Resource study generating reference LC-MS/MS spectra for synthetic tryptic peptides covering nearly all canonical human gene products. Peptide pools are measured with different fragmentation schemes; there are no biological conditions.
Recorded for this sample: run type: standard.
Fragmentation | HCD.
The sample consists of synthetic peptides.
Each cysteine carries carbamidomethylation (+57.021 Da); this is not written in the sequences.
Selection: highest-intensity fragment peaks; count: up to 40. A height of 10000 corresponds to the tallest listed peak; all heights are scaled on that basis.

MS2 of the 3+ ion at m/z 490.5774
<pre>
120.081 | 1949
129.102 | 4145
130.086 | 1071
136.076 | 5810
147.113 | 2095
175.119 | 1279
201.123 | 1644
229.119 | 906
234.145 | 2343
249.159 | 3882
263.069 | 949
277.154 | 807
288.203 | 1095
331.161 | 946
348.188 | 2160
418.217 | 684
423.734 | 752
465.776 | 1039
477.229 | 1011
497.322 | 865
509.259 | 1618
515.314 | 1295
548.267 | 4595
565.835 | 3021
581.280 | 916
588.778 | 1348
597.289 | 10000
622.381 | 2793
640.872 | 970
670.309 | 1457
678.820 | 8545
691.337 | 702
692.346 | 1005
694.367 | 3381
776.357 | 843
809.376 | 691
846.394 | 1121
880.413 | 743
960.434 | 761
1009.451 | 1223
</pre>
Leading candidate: IYFRNPMAENSK (prob. 0.99)
Mods: none
Chemical formula: C65H100N18O19S
Intensity explained: 70%
Bond coverage: 8 of 11
Neutral mass: 1468.710 Da
Order not shown by the fragments: F3-N5, P6-M7
What each peak is:
<pre>
120.081 | 1949 [F immonium]
129.102 | 4145 [y1-H2O]
130.086 | 1071 [y1-NH3]
136.076 | 5810 [Y immonium]
147.113 | 2095 [y1]
175.119 | 1279 [none]
201.123 | 1644 [none]
229.119 | 906 [none]
234.145 | 2343 [y2]
249.159 | 3882 [a2]
263.069 | 949 [none]
277.154 | 807 [b2]
288.203 | 1095 [none]
331.161 | 946 [y3-NH3]
348.188 | 2160 [y3]
418.217 | 684 [int. FRN]
423.734 | 752 [none]
465.776 | 1039 [none]
477.229 | 1011 [y4]
497.322 | 865 [none]
509.259 | 1618 [none]
515.314 | 1295 [none]
548.267 | 4595 [y5]
565.835 | 3021 [none]
581.280 | 916 [int. YFRN]
588.778 | 1348 [y10-NH3²⁺]
597.289 | 10000 [y10²⁺]
622.381 | 2793 [none]
640.872 | 970 [none]
670.309 | 1457 [y11-NH3²⁺]
678.820 | 8545 [y11²⁺]
691.337 | 702 [none]
692.346 | 1005 [none]
694.367 | 3381 [b5]
776.357 | 843 [y7]
809.376 | 691 [none]
846.394 | 1121 [none]
880.413 | 743 [none]
960.434 | 761 [none]
1009.451 | 1223 [none]
</pre>